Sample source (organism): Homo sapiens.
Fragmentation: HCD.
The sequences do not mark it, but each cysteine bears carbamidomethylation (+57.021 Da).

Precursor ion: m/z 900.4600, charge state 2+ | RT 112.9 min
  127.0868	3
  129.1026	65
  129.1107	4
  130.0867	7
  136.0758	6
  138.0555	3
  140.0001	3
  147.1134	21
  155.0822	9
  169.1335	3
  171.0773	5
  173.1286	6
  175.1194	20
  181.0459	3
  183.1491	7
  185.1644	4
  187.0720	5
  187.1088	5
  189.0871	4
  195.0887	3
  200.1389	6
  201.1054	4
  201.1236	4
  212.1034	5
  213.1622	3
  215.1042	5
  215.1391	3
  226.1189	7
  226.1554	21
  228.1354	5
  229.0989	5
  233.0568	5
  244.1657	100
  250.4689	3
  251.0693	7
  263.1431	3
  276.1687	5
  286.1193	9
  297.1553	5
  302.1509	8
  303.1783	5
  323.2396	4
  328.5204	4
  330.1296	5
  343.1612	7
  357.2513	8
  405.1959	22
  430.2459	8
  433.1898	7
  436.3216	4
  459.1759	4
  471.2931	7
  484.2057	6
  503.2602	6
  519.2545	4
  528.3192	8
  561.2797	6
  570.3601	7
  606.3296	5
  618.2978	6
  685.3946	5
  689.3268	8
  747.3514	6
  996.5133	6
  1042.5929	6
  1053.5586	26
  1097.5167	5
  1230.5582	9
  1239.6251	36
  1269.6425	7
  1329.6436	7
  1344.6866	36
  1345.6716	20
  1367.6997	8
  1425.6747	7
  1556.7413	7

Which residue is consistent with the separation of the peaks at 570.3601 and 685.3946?
The two peaks differ by 115.0345; this matches aspartate (D), residue mass 115.0269.

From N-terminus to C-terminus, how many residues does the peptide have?
17 amino acid residues.

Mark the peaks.
127.0868 (int. PG-CO), 129.1026 (y1-H2O), 130.0867 (y1-NH3), 147.1134 (y1), 155.0822 (int. PG), 187.0720 (int. GE), 187.1088 (int. DV-CO), 200.1389 (int. NL-CO), 201.1054 (a2), 215.1042 (int. DV), 226.1554 (y2-H2O), 228.1354 (int. NL), 229.0989 (b2), 244.1657 (y2), 276.1687 (int. FK), 286.1193 (b3), 302.1509 (int. PGF), 330.1296 (int. DVD), 357.2513 (y3), 405.1959 (a4), 430.2459 (int. PGFK), 433.1898 (b4), 471.2931 (y4), 561.2797 (b5), 570.3601 (y5), 618.2978 (b6), 685.3946 (y6), 747.3514 (b7), 1053.5586 (y10), 1097.5167 (b11-H2O), 1230.5582 (b12), 1239.6251 (y12), 1367.6997 (y13), 1425.6747 (b14-H2O), 1556.7413 (b15)

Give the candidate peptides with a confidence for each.
  MPGFKGEGPDVDVNLPK, 99%